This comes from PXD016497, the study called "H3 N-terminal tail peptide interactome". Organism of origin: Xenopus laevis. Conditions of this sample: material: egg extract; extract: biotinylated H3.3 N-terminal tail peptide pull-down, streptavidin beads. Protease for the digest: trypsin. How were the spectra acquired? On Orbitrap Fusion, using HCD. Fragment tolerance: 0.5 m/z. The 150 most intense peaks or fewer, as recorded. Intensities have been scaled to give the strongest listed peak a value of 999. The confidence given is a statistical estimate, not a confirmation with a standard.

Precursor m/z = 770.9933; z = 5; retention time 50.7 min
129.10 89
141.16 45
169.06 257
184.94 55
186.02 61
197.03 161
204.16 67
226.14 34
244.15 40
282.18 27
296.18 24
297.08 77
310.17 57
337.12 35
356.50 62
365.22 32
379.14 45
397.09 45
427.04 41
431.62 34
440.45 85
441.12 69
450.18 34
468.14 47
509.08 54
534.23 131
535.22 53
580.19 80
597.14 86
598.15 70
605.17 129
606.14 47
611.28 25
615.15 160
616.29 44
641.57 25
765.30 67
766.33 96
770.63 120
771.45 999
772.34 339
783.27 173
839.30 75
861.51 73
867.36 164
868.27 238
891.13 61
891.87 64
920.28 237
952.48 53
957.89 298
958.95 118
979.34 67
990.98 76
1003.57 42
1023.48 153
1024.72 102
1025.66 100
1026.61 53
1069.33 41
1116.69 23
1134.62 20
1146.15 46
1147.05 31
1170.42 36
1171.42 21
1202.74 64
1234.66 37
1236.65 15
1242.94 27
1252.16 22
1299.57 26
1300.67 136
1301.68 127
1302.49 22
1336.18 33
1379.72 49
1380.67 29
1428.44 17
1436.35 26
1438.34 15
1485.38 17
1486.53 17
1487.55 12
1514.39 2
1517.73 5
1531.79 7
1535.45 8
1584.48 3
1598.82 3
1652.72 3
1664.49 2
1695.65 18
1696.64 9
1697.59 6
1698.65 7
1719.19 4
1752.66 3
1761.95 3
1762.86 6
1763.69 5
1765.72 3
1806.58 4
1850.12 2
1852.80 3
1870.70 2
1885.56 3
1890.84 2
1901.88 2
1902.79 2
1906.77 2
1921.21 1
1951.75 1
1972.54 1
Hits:
1. QGQETAPAPVLSAPVLNKPKKPLGSGNTDDSFAGGSEGK isolated at M+1, doubtful
2. Q[Deamidated]GQETAPAPVLSAPVLNKPKKPLGSGNTDDSFAGGSEGK, doubtful
Observed mass: 3849.930 Da (M+1 peak)
Peak annotations for the first candidate:
mz,ion
129.10,y1-H2O
169.06,b2-NH3
186.02,b2
204.16,y2
296.18,b3-H2O
297.08,b3-NH3
534.23,y6
597.14,b6-H2O
605.17,y7
606.14,y7 isotope
615.15,b6
616.29,b6 isotope
765.30,b8-H2O
766.33,b8-NH3
783.27,b8
839.30,y9
867.36,y26^3
891.13,y27^3
920.28,y28^3
957.89,y29^3
979.34,b10
990.98,y30^3
1023.48,y31^3
1069.33,y11
1146.15,y23^2
1170.42,y12
1171.42,y12 isotope
1252.16,y25^2
1300.67,y26^2
1336.18,y27^2
1379.72,y28^2
1428.44,y15
1436.35,y29^2
1485.38,y16
1486.53,y16 isotope
1531.79,a16
1695.65,y18
1696.64,y18 isotope
1951.75,y20